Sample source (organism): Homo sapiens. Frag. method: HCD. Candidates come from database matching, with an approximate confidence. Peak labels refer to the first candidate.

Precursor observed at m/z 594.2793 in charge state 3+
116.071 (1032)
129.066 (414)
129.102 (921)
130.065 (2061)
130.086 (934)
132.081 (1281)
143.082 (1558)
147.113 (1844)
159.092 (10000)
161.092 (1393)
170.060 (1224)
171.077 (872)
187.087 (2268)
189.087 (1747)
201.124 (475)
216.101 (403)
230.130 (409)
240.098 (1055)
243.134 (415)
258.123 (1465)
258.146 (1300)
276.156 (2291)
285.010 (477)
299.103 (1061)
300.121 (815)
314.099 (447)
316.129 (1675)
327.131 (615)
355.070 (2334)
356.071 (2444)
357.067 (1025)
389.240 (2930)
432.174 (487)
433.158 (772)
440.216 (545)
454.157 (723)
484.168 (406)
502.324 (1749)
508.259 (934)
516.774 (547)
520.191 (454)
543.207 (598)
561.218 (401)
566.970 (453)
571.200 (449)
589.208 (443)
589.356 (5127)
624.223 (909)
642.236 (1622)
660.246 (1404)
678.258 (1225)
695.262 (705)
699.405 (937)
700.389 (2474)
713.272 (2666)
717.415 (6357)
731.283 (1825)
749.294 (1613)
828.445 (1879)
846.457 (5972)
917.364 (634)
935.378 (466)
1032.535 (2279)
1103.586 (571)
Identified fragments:
y1 +K	147.113
y2 +E	276.156
y3 +L	389.240
y4 +L	502.324
y5 +S	589.356
y6 +Q	717.415
y7 +E	846.457
y8 +W	1032.535
y8^2	516.774
b2 +ST	189.087
b4 +ED	433.158
b5 +S	520.191
b7 +SA	678.258
b8 +A	749.294
b9 +W	935.378
y1-H2O	129.102
y1-NH3	130.086
y2-H2O	258.146
y6-H2O	699.405
y6-NH3	700.389
y7-H2O	828.445
y8-NH3^2	508.259
b2-H2O	171.077
b3-H2O	300.121
b6-H2O	589.208
b7-H2O	660.246
b8-H2O	731.283
b9-H2O	917.364
a2	161.092
internal AA	143.082
internal SL	201.124
internal AW-CO	230.130
internal LE	243.134
internal AW	258.123
internal WE	316.129
W immonium	159.092
ID: STEDSSAAWEQSLLEK
Certainty: very high
Formula: C75H117N19O31
Monoisotopic mass: 1779.8163 Da
Explained intensity: 70%
Bonds covered: 12 of 15
Measured neutral mass: 1779.816 Da